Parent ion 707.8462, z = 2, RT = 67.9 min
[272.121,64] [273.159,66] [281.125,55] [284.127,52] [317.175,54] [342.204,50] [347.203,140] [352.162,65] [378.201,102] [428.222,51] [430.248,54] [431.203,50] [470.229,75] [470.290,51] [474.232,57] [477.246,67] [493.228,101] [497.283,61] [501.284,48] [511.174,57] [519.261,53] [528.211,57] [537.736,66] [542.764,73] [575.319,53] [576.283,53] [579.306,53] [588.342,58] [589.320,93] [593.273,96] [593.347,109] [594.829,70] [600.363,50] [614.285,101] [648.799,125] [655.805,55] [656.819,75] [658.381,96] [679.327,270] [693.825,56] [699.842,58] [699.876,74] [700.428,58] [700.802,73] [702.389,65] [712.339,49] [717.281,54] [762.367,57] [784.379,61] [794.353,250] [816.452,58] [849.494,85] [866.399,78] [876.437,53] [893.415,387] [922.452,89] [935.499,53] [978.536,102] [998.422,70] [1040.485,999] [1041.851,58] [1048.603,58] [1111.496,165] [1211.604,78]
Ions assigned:
273.159  y(3)-H2O
378.201  y(4)
493.228  y(5)
679.327  y(7)
794.353  y(8)
893.415  y(9)
922.452  b(9)
1040.485  y(10)
Best candidate: GFGIFVDSVDSGSK - fairly confident
Modifications: none | Elemental formula: C63H95N15O22 | Calculated mass: 1413.6776 Da | Explained intensity: 37% | Backbone bonds with an ion: 6 of 13 | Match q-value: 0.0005 | From protein: Rap guanine nucleotide exchange factor 2 (RAPGEF2, Q9Y4G8) | Taxon: Homo sapiens | Neutral mass: 1413.678 Da | Residues the ladder does not order: G1-I4, S8-V9, S11-K14

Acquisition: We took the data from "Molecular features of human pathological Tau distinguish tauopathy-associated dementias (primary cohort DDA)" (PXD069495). Species sampled: Homo sapiens. Experimental condition: material: cerebral cortex; clinical group: Alzheimer disease; extract: sarkosyl-insoluble fraction. Protein cleavage by trypsin. Measurements were performed with timsTOF Pro as the instrument.